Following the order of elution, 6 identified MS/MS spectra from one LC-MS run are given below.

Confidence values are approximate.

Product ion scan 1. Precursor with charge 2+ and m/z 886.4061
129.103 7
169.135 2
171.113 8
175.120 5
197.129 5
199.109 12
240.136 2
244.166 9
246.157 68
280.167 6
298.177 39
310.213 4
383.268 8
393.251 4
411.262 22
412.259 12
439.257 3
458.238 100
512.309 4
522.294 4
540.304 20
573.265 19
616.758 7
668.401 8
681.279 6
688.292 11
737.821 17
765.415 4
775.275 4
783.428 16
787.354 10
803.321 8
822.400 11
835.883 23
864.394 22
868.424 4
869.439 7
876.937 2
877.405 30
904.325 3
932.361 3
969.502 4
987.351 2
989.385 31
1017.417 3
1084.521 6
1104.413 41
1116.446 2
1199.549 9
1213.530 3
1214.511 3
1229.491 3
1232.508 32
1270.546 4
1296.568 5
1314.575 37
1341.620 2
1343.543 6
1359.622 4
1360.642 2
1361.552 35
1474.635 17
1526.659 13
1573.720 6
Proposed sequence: TPVIEKDGEDDDPDAR, 99%
Explained peaks: 175.12 [y1] | 246.16 [y2] | 458.24 [y4] | 573.27 [y5] | 688.29 [y6] | 803.32 [y7] | 932.36 [y8] | 989.39 [y9] | 1104.41 [y10] | 1232.51 [y11] | 616.76 [y11(2+)] | 1361.55 [y12] | 681.28 [y12(2+)] | 1474.64 [y13] | 737.82 [y13(2+)] | 787.35 [y14(2+)] | 835.88 [y15(2+)] | 199.11 [b2] | 298.18 [b3] | 411.26 [b4] | 540.30 [b5] | 668.40 [b6] | 783.43 [b7] | 1084.52 [b10] | 1199.55 [b11] | 1314.58 [b12] | 1526.66 [b14] | 1343.54 [y12-18] | 280.17 [b3-18] | 393.25 [b4-18] | 522.29 [b5-18] | 765.42 [b7-18] | 1296.57 [b12-18] | 171.11 [a2] | 383.27 [a4] | 512.31 [a5] | 877.41 [precursor-18(2+)] | 169.14 [int PV-28] | 197.13 [int PV] | 310.21 [int PVI] | 439.26 [int PVIE]

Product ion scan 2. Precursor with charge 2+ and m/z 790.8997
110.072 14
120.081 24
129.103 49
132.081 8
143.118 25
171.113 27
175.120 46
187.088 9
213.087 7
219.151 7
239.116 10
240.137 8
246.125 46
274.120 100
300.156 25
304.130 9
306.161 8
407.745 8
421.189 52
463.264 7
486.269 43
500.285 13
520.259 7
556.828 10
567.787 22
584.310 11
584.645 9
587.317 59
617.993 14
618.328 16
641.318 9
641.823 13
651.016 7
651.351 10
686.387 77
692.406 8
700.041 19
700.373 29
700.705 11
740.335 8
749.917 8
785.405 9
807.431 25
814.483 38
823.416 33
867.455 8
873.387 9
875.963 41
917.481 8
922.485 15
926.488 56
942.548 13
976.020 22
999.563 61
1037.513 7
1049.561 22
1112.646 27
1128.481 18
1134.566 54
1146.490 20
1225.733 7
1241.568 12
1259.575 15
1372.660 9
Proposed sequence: GIEFPDVPKYEMR, 99%
Explained peaks: 175.12 [y1] | 306.16 [y2] | 823.42 [y6] | 922.49 [y7] | 1037.51 [y8] | 1134.57 [y9] | 567.79 [y9(2+)] | 641.32 [y10(2+)] | 171.11 [b2] | 300.16 [b3] | 143.12 [a2] | 700.37 [int PDVPKY] | 120.08 [imm. F] | 641.82 [y10(2+)+i]
Probably mixed in: SWFVTHDDGTILGQKVTPVDR, charge 3, m/z 791.08; its peaks: 274.12 [b2] | 421.19 [b3] | 486.27 [y4] | 520.26 [b4] | 587.32 [y5] | 686.39 [y6] | 814.48 [y7] | 873.39 [b7] | 999.56 [y9] | 1112.65 [y10] | 1146.49 [b10] | 1225.73 [y11] | 1259.58 [b11] | 1372.66 [b12]

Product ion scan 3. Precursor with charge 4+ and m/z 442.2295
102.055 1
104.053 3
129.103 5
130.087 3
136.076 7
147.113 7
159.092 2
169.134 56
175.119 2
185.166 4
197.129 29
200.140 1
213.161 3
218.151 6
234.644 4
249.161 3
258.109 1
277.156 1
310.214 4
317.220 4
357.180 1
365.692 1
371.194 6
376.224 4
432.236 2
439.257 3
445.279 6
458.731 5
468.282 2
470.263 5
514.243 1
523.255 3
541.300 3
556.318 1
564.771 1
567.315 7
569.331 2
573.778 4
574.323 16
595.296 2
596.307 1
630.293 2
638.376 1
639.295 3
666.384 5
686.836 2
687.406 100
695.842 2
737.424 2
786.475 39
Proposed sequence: VIYLMTEWFDHRR, 90%
Explained peaks: 175.12 [y1] | 468.28 [y3] | 234.64 [y3(2+)] | 365.69 [y5(2+)] | 458.73 [y6(2+)] | 523.26 [y7(2+)] | 573.78 [y8(2+)] | 639.30 [y9(2+)] | 695.84 [y10(2+)] | 213.16 [b2] | 376.22 [b3] | 357.18 [y5-17(2+)] | 564.77 [y8-18(2+)] | 630.29 [y9-18(2+)] | 686.84 [y10-18(2+)] | 185.17 [a2] | 102.06 [imm. E] | 104.05 [imm. M] | 136.08 [imm. Y] | 159.09 [imm. W]

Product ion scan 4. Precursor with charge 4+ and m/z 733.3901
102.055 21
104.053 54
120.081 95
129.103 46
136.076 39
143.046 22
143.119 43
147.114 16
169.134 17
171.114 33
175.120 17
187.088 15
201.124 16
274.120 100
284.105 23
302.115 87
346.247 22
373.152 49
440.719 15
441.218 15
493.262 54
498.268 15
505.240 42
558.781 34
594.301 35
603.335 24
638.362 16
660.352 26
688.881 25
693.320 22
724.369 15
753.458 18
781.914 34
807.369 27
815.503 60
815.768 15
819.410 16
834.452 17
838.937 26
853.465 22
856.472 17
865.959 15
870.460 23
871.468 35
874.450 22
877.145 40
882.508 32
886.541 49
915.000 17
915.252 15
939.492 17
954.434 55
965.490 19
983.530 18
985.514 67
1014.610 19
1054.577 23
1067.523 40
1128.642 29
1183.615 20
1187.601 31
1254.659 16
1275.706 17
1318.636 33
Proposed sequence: DWAIIRDIAEANGETFNQAGLEAVAKK, 90%
Explained peaks: 147.11 [y1] | 346.25 [y3] | 815.50 [y8] | 886.54 [y9] | 1014.61 [y10] | 1128.64 [y11] | 1275.71 [y12] | 638.36 [y12(2+)] | 688.88 [y13(2+)] | 781.91 [y15(2+)] | 838.94 [y16(2+)] | 874.45 [y17(2+)] | 815.77 [y23(3+)] | 853.47 [y24(3+)] | 877.15 [y25(3+)] | 302.12 [b2] | 373.15 [b3] | 870.46 [b7] | 983.53 [b8] | 1054.58 [b9] | 1183.62 [b10] | 1254.66 [b11] | 129.10 [y1-18] | 865.96 [y17-17(2+)] | 965.49 [y19-18(2+)] | 284.11 [b2-18] | 819.41 [b15-18(2+)] | 274.12 [a2] | 143.12 [int GL-28] | 171.11 [int GL] | 102.06 [imm. E] | 120.08 [imm. F]

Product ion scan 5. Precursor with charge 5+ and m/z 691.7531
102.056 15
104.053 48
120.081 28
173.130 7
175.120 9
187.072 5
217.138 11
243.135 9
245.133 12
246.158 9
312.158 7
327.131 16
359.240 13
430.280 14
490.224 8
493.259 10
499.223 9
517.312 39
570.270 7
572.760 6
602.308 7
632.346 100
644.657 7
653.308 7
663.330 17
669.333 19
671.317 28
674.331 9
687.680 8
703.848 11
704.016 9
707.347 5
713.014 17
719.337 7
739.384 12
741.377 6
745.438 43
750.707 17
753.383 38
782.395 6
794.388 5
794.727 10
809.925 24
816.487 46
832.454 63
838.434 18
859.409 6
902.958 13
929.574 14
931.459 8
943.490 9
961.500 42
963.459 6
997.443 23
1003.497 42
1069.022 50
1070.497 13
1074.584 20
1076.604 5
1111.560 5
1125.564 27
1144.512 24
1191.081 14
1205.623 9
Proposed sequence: ASRPFDKERDGFVLGEGSGMLMLESLDSALAR, 99%
Explained peaks: 175.12 [y1] | 246.16 [y2] | 359.24 [y3] | 430.28 [y4] | 517.31 [y5] | 632.35 [y6] | 832.45 [y8] | 961.50 [y9] | 1074.58 [y10] | 1205.62 [y11] | 674.33 [b6] | 703.85 [b12(2+)] | 753.38 [b13(2+)] | 809.93 [b14(2+)] | 838.43 [b15(2+)] | 902.96 [b16(2+)] | 602.31 [b16(3+)] | 1003.50 [b19(2+)] | 669.33 [b19(3+)] | 1069.02 [b20(2+)] | 713.01 [b20(3+)] | 1125.56 [b21(2+)] | 750.71 [b21(3+)] | 1191.08 [b22(2+)] | 794.39 [b22(3+)] | 943.49 [y9-18] | 187.07 [int GE] | 217.14 [int ML-28] | 243.14 [int LE] | 245.13 [int ML] | 102.06 [imm. E] | 104.05 [imm. M] | 120.08 [imm. F] | 794.73 [b22(3+)+i]
Probably mixed in: HGIDFTPNDFIAIGTDVLK, charge 3, m/z 691.70; its peaks: 570.27 [b5] | 671.32 [b6] | 816.49 [y8] | 929.57 [y9] | 997.44 [b9] | 1144.51 [b10]

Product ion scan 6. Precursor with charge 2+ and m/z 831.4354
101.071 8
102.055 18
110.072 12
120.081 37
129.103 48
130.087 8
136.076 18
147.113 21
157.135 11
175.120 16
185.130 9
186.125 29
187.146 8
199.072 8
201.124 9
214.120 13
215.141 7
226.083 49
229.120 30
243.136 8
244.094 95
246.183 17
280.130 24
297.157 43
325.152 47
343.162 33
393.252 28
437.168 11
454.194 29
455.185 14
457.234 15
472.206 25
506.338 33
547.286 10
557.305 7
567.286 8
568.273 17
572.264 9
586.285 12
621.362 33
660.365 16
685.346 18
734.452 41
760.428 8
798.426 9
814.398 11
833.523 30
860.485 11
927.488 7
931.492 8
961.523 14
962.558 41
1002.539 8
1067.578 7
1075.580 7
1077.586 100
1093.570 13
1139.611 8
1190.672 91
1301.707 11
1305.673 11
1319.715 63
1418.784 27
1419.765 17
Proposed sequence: ENVELDEVIDLFVK, 90%
Explained peaks: 147.11 [y1] | 246.18 [y2] | 393.25 [y3] | 506.34 [y4] | 621.36 [y5] | 734.45 [y6] | 833.52 [y7] | 962.56 [y8] | 1077.59 [y9] | 1190.67 [y10] | 1319.72 [y11] | 660.37 [y11(2+)] | 1418.78 [y12] | 244.09 [b2] | 343.16 [b3] | 472.21 [b4] | 129.10 [y1-18] | 130.09 [y1-17] | 1301.71 [y11-18] | 226.08 [b2-18] | 325.15 [b3-18] | 454.19 [b4-18] | 455.19 [b4-17] | 567.29 [b5-18] | 102.06 [a1] | 186.13 [int NV-28] | 201.12 [int VE-28] | 214.12 [int NV] | 215.14 [int EL-28] | 229.12 [int VE] | 243.14 [int EL] | 457.23 [int VELD] | 120.08 [imm. F]

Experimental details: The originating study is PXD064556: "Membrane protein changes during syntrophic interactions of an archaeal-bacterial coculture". Species listed for the study: Nitratidesulfovibrio vulgaris str. Hildenborough and Methanococcus maripaludis S2. Sample details: material: whole cells; medium: CCMA medium, anaerobic, 37 °C; time: stationary phase. Digestion protease: trypsin. Instrument = Orbitrap Exploris 480; fragmentation = HCD.